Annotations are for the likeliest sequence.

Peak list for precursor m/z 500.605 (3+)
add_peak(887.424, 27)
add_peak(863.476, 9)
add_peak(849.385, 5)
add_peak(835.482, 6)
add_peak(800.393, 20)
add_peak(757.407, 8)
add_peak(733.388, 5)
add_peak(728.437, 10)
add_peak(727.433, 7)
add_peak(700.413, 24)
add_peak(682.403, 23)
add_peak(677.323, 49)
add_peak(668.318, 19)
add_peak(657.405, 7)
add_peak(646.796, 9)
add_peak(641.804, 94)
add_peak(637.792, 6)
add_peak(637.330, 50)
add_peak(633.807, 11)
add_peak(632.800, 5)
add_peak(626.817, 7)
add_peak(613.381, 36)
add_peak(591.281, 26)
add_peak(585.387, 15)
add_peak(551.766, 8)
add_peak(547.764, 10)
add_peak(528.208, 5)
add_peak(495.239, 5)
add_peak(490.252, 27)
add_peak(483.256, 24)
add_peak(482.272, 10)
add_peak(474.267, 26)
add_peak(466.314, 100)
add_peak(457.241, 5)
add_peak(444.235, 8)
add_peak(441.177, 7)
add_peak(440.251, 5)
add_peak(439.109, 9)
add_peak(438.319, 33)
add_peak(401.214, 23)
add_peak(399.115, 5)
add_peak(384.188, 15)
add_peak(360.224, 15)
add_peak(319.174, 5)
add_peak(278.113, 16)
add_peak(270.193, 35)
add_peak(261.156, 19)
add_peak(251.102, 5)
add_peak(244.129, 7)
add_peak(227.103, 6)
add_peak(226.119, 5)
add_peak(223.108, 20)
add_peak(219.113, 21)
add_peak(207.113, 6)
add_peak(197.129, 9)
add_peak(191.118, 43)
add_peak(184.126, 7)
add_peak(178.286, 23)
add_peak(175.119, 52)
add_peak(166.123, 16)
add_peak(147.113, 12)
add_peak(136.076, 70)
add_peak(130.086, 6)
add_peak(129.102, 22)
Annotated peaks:
147.113	y1
261.156	y2
360.224	y3
474.267	y4
637.330	y5
800.393	y6
887.424	y7
270.193	b2
184.126	b3²⁺
466.314	b4
613.381	b5
700.413	b6
863.476	b7
129.102	y1-H2O
130.086	y1-NH3
244.129	y2-NH3
457.241	y4-NH3
175.119	b3-H2O²⁺
682.403	b6-H2O
438.319	a4
585.387	a5
835.482	a7
197.129	internal-PV
223.108	internal-SY-CO
251.102	internal-SY
278.113	internal-YN
441.177	internal-YYN
528.208	internal-SYYN
136.076	Imm-Y
Top hit: RIPVFSYYNVNK
ID confidence: high
Mods: none; Theoretical neutral mass: 1498.7932 Da; Share of listed intensity explained: 56%; Bonds covered: 10 of 11; Source protein: Colicin I receptor (cirA, P17315); Location: 514-525; Measured neutral mass: 1498.793 Da; Residues whose order the peaks leave open: R1-I2

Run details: Biological source: Escherichia coli. Sample details: run type: fraction series; strain: K12; material: affinity pull-down eluate from cell lysate; genotype: SPA-tagged rpoB; treatment: anti-FLAG pull-down, bait RpoB; extract: sulfo-SDA crosslinked tryptic peptides, peptide size exclusion fraction; fraction: SEC fraction 11. Enzyme used for proteolysis: trypsin. Instrument | Orbitrap Fusion Lumos.